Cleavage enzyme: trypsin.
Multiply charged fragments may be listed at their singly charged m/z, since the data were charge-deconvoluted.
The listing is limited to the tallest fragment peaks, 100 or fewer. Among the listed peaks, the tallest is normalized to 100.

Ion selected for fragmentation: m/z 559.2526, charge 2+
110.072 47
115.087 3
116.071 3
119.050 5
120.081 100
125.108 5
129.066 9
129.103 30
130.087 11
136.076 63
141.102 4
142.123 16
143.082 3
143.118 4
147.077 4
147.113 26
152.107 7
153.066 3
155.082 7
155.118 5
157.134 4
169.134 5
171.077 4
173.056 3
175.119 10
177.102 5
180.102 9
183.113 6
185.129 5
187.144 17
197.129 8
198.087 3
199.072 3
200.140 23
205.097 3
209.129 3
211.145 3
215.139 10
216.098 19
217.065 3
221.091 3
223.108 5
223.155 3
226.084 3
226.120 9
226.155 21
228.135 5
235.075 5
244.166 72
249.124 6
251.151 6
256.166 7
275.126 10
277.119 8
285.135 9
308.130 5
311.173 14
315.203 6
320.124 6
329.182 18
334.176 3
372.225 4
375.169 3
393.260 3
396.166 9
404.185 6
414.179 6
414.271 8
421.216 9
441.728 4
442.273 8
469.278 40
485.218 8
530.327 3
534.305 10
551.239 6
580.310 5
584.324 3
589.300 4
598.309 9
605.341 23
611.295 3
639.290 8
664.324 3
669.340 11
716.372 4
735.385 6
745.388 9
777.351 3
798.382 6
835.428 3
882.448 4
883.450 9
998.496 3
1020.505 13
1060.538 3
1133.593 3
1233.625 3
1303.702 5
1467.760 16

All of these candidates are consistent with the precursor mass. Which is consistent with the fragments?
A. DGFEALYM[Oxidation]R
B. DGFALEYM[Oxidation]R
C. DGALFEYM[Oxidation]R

It is A, DGFEALYM[Oxidation]R. Matched b and y ions per candidate: 7 for A, 5 for B and 3 for C.

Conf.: 99%
Fragment assignments:
  120.08 F immonium
  136.08 Y immonium
  173.06 b2
  175.12 y1
  320.12 b3
  485.22 y3
  534.31 y4-CH4SO
  598.31 y4
  605.34 y5-CH4SO
  669.34 y5
  798.38 y6